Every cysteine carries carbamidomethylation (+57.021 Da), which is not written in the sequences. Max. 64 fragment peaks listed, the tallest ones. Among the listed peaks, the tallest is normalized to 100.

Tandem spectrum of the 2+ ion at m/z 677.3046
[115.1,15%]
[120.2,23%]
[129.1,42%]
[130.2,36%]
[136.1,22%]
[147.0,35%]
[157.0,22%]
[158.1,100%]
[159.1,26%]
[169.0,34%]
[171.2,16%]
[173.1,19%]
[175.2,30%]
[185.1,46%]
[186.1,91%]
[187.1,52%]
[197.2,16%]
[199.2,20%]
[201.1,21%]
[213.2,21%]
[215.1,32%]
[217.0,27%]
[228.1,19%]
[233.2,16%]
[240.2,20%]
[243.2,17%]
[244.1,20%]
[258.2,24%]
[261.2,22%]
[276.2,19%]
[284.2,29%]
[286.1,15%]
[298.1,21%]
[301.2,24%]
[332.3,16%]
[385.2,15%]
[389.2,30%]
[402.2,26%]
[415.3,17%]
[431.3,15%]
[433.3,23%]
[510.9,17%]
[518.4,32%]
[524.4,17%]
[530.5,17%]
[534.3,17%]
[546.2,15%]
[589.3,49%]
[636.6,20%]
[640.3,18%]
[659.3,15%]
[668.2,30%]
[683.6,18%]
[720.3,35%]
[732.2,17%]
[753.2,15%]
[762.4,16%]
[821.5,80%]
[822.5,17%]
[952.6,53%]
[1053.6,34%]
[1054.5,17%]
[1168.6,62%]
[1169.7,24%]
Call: NADTMTMAEIEK
Est. probability: 99%
PTMs: none; Elemental formula: C54H92N14O22S2; Monoisotopic mass: 1352.5952 Da; Intensity explained: 51%; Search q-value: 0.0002; Protein: Dihydrolipoyllysine-residue succinyltransferase component of 2-oxoglutarate dehydrogenase complex (sucB, P57389); Measured neutral mass: 1352.595 Da
Peak labels: 158.1 = a2 | 186.1 = b2 | 821.5 = y7 | 1168.6 = y10 | 952.6 = y8 | 589.3 = y5 | 129.1 = y1-H2O | 720.3 = y6 | 147.0 = y1 | 169.0 = b2-NH3 | 1053.6 = y9 | 518.4 = y4 | 668.2 = precursor-H2O++ | 389.2 = y3 | 284.2 = b3-NH3 | 402.2 = b4 | 301.2 = b3 | 1169.7 = y10 isotope | 258.2 = y2-H2O | 276.2 = y2 | 1054.5 = y9 isotope | 822.5 = y7 isotope | 385.2 = b4-NH3

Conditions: Material from Buchnera aphidicola str. APS (Acyrthosiphon pisum) was analysed. Sample conditions: strain: APS (symbiont of Acyrthosiphon pisum); material: Buchnera cells isolated from pea aphids; host: Acyrthosiphon pisum line LSR1, 4th instar. Proteolysis was carried out with trypsin. Recorded on Orbitrap Fusion. The fragment scans are low resolution (about ±0.5 m/z).